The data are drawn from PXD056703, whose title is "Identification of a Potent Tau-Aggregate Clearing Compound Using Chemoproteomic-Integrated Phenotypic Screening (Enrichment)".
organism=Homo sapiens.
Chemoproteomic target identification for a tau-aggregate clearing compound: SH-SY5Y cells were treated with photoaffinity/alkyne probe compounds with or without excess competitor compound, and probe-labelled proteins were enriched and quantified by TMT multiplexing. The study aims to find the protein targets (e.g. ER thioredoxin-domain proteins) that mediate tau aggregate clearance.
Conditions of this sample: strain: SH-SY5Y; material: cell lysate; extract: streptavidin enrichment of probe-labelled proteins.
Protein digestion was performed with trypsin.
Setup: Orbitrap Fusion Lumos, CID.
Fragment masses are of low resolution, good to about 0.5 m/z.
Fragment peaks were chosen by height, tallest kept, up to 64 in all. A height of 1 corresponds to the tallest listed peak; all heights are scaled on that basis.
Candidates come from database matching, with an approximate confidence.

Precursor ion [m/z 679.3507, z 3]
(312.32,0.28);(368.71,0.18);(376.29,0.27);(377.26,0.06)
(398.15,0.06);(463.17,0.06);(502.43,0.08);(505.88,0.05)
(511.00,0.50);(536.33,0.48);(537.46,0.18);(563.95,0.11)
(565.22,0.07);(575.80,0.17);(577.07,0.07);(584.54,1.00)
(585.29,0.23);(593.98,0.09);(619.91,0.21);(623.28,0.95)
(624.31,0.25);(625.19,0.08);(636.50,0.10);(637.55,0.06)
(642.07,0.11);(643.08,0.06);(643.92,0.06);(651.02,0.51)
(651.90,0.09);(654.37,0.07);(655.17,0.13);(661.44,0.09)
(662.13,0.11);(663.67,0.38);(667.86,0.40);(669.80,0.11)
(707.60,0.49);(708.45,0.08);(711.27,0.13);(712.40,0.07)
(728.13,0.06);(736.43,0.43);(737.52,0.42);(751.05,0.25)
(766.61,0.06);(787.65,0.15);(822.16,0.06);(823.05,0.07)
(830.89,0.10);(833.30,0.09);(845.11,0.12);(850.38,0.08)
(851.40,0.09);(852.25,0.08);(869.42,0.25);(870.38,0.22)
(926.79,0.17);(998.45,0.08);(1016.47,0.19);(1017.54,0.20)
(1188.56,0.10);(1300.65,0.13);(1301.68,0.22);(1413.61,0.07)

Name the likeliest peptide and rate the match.
ALYDTFSAFGNILSC[Carbamidomethyl]K[TMT6plex] (0.99)

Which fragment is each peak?
y3^2 = 312.32 | y4^2 = 368.71 | y1 = 376.29 | y1 iso1 = 377.26 | b4 = 463.17 | y7^2 = 511.00 | y2 = 536.33 | y8-NH3^2 or y8-H2O^2 = 575.80 | y8^2 = 584.54 | y9^2 = 619.91 | y3 = 623.28 | y3 iso1 = 624.31 | b12-H2O^2 = 642.07 | b12^2 = 651.02 | y10-H2O^2 = 654.37 | y10^2 = 663.67 | b13^2 = 707.60 | b6 = 711.27 | b6 iso1 = 712.40 | y11-H2O^2 = 728.13 | y4 = 736.43 | b14^2 = 751.05 | y12^2 = 787.65 | b15^2 = 830.89 | y13^2 = 845.11 | b8-H2O = 851.40 | b8 = 869.42 | y14^2 = 926.79 | b9-H2O = 998.45 | b9 = 1016.47 | b12 = 1300.65 | b13 = 1413.61